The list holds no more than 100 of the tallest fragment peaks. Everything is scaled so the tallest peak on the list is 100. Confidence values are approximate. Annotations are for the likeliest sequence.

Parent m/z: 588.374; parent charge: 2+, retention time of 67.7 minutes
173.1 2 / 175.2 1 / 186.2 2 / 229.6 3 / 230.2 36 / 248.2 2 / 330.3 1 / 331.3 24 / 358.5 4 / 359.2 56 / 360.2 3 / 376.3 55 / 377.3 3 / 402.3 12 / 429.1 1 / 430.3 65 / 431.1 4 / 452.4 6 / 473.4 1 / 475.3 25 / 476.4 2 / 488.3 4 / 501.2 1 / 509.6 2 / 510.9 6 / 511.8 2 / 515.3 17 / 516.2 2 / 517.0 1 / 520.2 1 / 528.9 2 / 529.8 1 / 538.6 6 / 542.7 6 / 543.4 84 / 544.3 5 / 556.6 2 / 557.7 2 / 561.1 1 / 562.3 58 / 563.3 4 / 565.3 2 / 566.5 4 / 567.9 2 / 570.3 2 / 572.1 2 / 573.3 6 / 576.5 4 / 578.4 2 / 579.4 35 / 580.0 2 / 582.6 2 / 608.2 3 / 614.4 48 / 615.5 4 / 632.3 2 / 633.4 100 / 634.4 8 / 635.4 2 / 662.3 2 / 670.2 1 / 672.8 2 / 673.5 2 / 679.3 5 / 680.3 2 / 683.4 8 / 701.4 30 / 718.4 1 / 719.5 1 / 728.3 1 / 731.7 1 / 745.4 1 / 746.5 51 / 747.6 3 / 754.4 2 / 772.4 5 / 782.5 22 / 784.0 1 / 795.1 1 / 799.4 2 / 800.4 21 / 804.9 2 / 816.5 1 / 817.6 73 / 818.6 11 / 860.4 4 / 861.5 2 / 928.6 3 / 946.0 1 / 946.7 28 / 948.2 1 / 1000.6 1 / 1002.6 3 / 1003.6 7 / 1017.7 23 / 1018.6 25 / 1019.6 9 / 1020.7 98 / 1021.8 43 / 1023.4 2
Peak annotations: 376.3 (y1 +K(+229.16)) | 475.3 (y2 +V) | 562.3 (y3 +S) | 633.4 (y4 +A) | 746.5 (y5 +I) | 817.6 (y6 +A) | 359.2 (b1 +(+229.16)-E) | 430.3 (b2 +A) | 543.4 (b3 +I) | 614.4 (b4 +A) | 701.4 (b5 +S) | 800.4 (b6 +V) | 683.4 (b5-H2O) | 782.5 (b6-H2O) | 331.3 (a1) | 402.3 (a2) | 515.3 (a3) | 579.4 (precursor-H2O++) | 360.2 (b1 isotope) | 377.3 (y1 isotope) | 431.1 (b2 isotope) | 476.4 (y2 isotope) | 544.3 (b3 isotope) | 563.3 (y3 isotope) | 634.4 (y4 isotope) | 747.6 (y5 isotope) | 818.6 (y6 isotope)
Peptide matches:
* (+229.16)-EAIASVK(+229.16)	0.99
PTMs: a TMT 6/10/11-plex tag on the N-terminus and a TMT 6/10/11-plex tag on K7
Molecular formula: C47[13C]8H96N10[15N]2O15
Monoisotopic mass: 1174.7327 Da
Matched intensity: 66%
Protein's organism: Paratrimastix pyriformis
Measured neutral mass: 1174.733 Da

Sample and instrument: Organism: Paratrimastix pyriformis. Sample conditions: material: cells; tmt channels: differential centrifugation subcellular fractions (LOPIT). Cleavage enzyme: trypsin. Fragment spectra were generated by CID and measured on Orbitrap Fusion. Fragment m/z values are accurate only to about 0.5.